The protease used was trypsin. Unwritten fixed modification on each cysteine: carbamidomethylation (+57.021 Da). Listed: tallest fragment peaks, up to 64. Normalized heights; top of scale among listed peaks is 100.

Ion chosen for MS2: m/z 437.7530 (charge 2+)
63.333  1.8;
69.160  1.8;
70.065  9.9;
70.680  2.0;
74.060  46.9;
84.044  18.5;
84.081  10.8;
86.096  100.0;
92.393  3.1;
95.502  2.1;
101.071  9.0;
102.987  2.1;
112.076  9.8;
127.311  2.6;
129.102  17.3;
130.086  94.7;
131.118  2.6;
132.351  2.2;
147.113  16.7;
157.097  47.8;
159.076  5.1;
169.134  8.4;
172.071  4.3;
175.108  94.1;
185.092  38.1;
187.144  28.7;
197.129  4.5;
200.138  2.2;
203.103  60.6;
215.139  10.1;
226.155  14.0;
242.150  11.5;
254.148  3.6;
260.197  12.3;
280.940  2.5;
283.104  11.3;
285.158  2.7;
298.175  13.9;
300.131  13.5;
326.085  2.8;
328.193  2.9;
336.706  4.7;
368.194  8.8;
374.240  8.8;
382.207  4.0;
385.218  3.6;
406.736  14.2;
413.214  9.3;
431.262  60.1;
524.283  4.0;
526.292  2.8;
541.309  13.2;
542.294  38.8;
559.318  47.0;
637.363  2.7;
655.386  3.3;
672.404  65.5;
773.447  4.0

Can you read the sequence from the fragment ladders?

Precursor record: m/z 437.7530 | charge 2+ | neutral mass 873.491 Da.

y ions in order from the C-terminus, measured from water plus a proton (19.018):
y1 147.113: +128.095 = K
y2 260.197: +113.084 = L/I
y3 374.240: +114.043 = N
y4 431.262: +57.022 = G
y5 559.318: +128.056 = Q
y6 672.404: +113.086 = L/I
y7 773.447: +101.043 = T
Mass difference, last y ion to MH+: 101.05 = T

The peptide matched here is TTLQGNLK; its mass is calculated as 873.492 Da. The mass differences alone cannot distinguish L from I.

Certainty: almost certain
Fragment ions: {"imm. L/I": 86.10, "y(1)-NH3": 130.09, "a(2)": 175.11, "y(6)": 672.40, "b(2)": 203.10, "y(4)": 431.26, "y(5)": 559.32, "a(1)": 74.06, "y(5)-NH3": 542.29, "b(2)-H2O": 185.09, "int(TL-CO)": 187.14, "imm. Q-NH3": 84.04, "y(1)-H2O": 129.10, "y(1)": 147.11, "b(3)-H2O": 298.18, "int(QGN)": 300.13, "y(2)": 260.20, "int(LQ)": 242.15, "imm. K-NH3": 84.08, "int(TL)": 215.14, "int(LQGN)": 413.21, "imm. Q": 101.07, "y(3)": 374.24, "y(6)++": 336.71, "int(TL-H2O)": 197.13, "int(GN)": 172.07, "y(7)": 773.45, "y(6)-NH3++": 328.19, "int(GNL)": 285.16}